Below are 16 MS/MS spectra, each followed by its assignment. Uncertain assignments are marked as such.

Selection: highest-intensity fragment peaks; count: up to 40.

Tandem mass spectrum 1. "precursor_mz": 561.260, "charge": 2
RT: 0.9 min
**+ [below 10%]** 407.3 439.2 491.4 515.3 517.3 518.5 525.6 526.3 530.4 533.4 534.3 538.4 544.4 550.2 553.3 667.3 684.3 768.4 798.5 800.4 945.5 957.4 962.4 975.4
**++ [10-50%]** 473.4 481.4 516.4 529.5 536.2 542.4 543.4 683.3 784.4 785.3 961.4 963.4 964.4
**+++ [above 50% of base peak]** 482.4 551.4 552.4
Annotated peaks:
407.3	y3
536.2	y4
800.4	y6
963.4	y7
482.4	y7++
525.6	y8++
975.4	b8
945.5	y7-H2O
473.4	y7-H2O++
957.4	b8-H2O
552.4	parent-H2O++
964.4	y7 iso1
Peptide: ASYTM[Dioxidation]EFLK
How sure: 0.65
Close rivals: another sequence or form (0.35)

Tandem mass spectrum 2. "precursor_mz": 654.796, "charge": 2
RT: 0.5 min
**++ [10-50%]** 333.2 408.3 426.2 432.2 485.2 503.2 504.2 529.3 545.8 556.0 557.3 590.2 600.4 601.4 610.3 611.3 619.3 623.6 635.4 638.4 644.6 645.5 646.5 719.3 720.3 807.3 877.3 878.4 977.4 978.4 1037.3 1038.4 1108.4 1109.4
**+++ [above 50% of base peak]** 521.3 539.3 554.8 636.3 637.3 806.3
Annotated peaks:
719.3	y7
806.3	y8
877.3	y9
1037.3	y10
1108.4	y11
554.8	y11++
432.2	b4
503.2	b5
590.2	b6
545.8	y11-H2O++
485.2	b5-H2O
645.5	parent-H2O++
720.3	y7 iso1
807.3	y8 iso1
878.4	y9 iso1
1038.4	y10 iso1
1109.4	y11 iso1
Peptide: TVAC[Carbamidomethyl]ASPEMASGK
How sure: 0.90
Close rivals: none in contention
Modifications: carbamidomethylation on C4; Calculated mass: 1307.5850 Da

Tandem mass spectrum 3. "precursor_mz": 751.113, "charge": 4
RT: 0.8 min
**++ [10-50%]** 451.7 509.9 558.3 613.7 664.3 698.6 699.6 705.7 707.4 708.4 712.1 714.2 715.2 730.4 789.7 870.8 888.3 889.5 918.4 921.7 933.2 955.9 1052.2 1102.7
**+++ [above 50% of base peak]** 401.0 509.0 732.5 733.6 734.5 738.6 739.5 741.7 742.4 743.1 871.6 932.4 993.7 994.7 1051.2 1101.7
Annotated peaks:
664.3	y6
888.3	y8
789.7	y14++
870.8	y15++
921.7	y16++
993.7	y18++
1051.2	y19++
1101.7	y20++
558.3	b5
401.0	b7++
451.7	b8++
509.0	b9++
932.4	b17++
Peptide: HAVIHNQTN[Deamidated]GSTYTPLQHIHSGQGQFK
How sure: 0.50
Close rivals: HAVIHNQTNGSTYTPLQ[Deamidated]HIHSGQGQFK (0.15); HAVIHNQ[Deamidated]TNGSTYTPLQHIHSGQGQFK (0.10); HAVIHN[Deamidated]QTNGSTYTPLQHIHSGQGQFK (0.10); another sequence or form (0.15)

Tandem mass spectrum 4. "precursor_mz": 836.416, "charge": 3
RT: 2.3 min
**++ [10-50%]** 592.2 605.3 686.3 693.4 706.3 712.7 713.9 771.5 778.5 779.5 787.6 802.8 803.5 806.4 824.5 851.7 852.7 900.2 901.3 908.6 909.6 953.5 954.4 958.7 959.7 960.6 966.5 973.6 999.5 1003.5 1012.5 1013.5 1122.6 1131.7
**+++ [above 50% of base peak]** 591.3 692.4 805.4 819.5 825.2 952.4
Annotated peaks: none made
Peptide: unknown

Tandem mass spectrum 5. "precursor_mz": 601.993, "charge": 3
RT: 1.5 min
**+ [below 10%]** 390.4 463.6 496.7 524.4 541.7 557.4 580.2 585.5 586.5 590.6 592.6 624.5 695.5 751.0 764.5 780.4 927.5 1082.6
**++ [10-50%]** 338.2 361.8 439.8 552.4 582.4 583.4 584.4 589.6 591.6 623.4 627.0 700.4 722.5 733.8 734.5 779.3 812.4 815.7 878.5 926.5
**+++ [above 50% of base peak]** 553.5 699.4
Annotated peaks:
338.2	y2
552.4	y4
699.4	y5
812.4	y6
926.5	y7
463.6	y7++
1082.6	y9
541.7	y9++
591.6	y10++
524.4	b5
623.4	b6
722.5	b7
390.4	b8++
878.5	b9
439.8	b9++
496.7	b10++
553.5	b11++
627.0	b12++
815.7	b15++
582.4	y10-H2O++
624.5	b6 iso1
700.4	y5 iso1
927.5	y7 iso1
Peptide: [Delta:H(2)C(2)]-VGVNQVVGVNLFDVYR
How sure: 0.70
Close rivals: another sequence or form (0.30)

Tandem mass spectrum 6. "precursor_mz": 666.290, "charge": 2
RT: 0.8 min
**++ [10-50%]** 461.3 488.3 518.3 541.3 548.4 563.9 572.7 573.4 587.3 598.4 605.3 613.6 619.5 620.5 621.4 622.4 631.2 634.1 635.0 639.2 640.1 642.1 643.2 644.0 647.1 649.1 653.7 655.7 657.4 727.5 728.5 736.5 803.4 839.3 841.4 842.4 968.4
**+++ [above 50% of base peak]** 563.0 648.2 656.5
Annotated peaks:
461.3	y4
548.4	y5
605.3	y6
968.4	b9-H2O
Peptide: SFLESM[Dioxidation]GSDQAK
How sure: 0.25
Close rivals: another sequence or form (0.75)

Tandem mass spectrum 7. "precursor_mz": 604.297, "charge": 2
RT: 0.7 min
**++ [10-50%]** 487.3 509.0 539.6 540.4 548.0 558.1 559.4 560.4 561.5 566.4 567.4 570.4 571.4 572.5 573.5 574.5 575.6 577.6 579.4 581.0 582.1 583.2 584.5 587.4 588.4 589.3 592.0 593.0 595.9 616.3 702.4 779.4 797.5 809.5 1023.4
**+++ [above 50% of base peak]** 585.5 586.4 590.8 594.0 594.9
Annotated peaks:
487.3	y4
616.3	y5
779.4	y6
1023.4	y8
Peptide: IADEYQ[Deamidated]QALR
How sure: 0.90
Close rivals: IADEYQQ[Deamidated]ALR (0.10)
Modifications: deamidation on Q6; Calculated mass: 1206.5881 Da

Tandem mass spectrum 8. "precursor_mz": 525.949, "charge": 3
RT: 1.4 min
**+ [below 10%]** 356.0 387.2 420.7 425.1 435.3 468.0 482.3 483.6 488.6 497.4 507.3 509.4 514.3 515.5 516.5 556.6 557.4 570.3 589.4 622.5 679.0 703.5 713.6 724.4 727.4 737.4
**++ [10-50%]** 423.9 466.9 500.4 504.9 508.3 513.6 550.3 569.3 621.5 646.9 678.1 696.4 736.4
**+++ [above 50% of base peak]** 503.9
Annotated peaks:
435.3	y3
550.3	y4
736.4	y6
503.9	y9++
589.4	y11++
703.5	y13++
569.3	b6
727.4	b8
420.7	b9++
570.3	b6 iso1
737.4	y6 iso1
Peptide: VAEVGITGLN[Deamidated]ADFLR
How sure: 0.98
Close rivals: none in contention
Modifications: deamidation on N10; Calculated mass: 1574.8304 Da

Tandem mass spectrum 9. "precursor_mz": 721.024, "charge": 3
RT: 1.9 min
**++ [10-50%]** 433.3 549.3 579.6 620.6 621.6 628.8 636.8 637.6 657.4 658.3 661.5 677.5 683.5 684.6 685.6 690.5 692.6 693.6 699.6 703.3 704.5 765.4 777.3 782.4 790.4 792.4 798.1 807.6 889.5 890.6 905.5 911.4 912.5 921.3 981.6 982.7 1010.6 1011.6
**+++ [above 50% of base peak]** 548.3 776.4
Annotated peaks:
433.3	y3
548.3	y4
661.5	y5
776.4	y6
889.5	y7
690.5	y11++
683.5	b7
782.4	b8
911.4	b9
1010.6	b10
693.6	b13++
807.6	b15++
549.3	y4 iso1
684.6	b7 iso1
777.3	y6 iso1
890.6	y7 iso1
912.5	b9 iso1
1011.6	b10 iso1
Peptide: VVNVGDVVEVM[Dioxidation]VLDIDEER
How sure: 0.90
Close rivals: none in contention
Modifications: dioxidation on M11; Calculated mass: 2160.0620 Da

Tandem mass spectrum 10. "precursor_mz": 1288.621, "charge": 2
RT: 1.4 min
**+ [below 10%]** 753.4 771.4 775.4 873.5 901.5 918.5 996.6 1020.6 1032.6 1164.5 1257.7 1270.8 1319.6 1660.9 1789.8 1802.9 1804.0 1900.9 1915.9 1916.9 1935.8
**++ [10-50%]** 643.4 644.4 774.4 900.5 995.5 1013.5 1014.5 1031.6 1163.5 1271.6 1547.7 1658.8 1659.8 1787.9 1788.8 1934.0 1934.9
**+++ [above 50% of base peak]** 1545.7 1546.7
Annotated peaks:
643.4	y6
774.4	y7
873.5	y8
1020.6	y9
1163.5	y10
1319.6	y12
1545.7	y14
1658.8	y15
1787.9	y16
1900.9	y17
918.5	b9
1031.6	b10
1257.7	b12
1802.9	b17
1934.0	b18
771.4	b8-H2O
900.5	b9-H2O
1013.5	b10-H2O
1915.9	b18-H2O
644.4	y6 iso1
775.4	y7 iso1
901.5	b9-H2O iso1
1014.5	b10-H2O iso1
1032.6	b10 iso1
1164.5	y10 iso1
1546.7	y14 iso1
1659.8	y15 iso1
1788.8	y16 iso1
1804.0	b17 iso1
1916.9	b18-H2O iso1
1934.9	b18 iso1
Peptide: TTDVTGTIELPEGVE[Methyl]M[Oxidation]VMPGDNIK
How sure: 0.40
Close rivals: another sequence or form (0.60)

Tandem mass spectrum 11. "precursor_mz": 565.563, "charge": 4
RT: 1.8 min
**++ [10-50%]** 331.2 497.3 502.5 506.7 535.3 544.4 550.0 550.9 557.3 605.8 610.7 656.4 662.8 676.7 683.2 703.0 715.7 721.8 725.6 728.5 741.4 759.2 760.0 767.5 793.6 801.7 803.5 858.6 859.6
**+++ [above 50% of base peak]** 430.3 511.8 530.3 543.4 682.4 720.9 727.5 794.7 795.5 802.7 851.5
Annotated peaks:
331.2	y3
430.3	y4
543.4	y5
656.4	y6
727.5	y7
682.4	y18+++
720.9	y19+++
511.8	b13+++
802.7	b14++
793.6	b14-H2O++
544.4	y5 iso1
728.5	y7 iso1
Peptide: VDFEADKLKEN[Deamidated]LEALLVALK
How sure: 0.60
Close rivals: VDFEADKLKENLEALLVALK selected as M+1 (0.05); another sequence or form (0.35)

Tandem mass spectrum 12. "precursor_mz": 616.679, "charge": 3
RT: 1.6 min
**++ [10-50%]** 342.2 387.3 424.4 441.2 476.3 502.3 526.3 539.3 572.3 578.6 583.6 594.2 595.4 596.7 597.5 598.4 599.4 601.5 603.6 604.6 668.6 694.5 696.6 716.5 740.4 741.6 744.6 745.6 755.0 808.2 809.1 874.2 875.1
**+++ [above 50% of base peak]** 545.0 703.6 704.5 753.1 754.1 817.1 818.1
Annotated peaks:
604.6	y10++
704.5	y12++
754.1	y13++
818.1	y14++
342.2	b3
441.2	b4
740.4	b7
583.6	b11++
716.5	b13++
Peptide: VNQVAEVLQLAH[Oxidation]LLER
How sure: 0.65
Close rivals: another sequence or form (0.35)

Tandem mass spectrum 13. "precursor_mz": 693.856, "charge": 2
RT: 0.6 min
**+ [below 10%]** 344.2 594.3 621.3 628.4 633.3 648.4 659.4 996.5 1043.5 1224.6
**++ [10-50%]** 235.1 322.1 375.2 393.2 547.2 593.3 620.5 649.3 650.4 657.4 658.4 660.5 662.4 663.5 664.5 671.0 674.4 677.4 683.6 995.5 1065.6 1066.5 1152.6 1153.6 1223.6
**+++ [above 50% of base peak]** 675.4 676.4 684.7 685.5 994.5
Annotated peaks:
344.2	y3
994.5	y9
1065.6	y10
1152.6	y11
1223.6	y12
235.1	b2
322.1	b3
393.2	b4
662.4	b7
1043.5	b10
620.5	b12++
375.2	b4-H2O
684.7	parent-H2O++
995.5	y9 iso1
1066.5	y10 iso1
1153.6	y11 iso1
1224.6	y12 iso1
Peptide: [Delta:H(2)C(2)]-HASAPATRPQPVE
How sure: 0.75
Close rivals: another sequence or form (0.25)

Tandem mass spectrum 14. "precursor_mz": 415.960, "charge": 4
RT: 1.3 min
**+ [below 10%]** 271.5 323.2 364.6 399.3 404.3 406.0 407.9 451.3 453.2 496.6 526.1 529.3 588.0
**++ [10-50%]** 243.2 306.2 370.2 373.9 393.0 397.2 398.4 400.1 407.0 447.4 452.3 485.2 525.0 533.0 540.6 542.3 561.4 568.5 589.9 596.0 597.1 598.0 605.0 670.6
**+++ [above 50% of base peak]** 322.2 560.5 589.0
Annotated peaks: none made
Peptide: unidentified

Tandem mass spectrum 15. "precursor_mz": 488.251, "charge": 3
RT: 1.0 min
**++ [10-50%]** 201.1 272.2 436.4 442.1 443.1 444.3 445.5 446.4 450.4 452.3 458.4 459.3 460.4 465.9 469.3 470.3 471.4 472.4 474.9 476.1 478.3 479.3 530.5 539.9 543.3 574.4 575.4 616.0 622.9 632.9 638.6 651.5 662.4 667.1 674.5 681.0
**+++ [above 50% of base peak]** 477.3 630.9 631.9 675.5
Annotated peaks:
458.4	y8++
539.9	y9++
575.4	y10++
631.9	y11++
675.5	y12++
201.1	b2
459.3	b9++
Peptide: LSIAYGIAQAM[Dioxidation]HR
How sure: 0.85
Close rivals: another sequence or form (0.15)
Modifications: dioxidation on M11; Calculated mass: 1461.7398 Da

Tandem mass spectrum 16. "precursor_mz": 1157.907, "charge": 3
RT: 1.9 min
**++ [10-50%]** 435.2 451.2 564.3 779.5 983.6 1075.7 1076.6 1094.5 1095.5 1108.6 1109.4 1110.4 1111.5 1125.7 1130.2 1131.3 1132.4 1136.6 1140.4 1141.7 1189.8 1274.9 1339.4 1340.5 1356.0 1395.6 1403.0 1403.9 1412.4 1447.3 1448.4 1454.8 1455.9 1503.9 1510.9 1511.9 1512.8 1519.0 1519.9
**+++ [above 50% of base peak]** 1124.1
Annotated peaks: none made
Peptide: no peptide assigned

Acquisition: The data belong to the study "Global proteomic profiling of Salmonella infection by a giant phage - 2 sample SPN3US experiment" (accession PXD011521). The digestion used trypsin. Mass spectrometer used: LTQ Orbitrap Velos. MS2 resolution: low (0.5 m/z tolerance).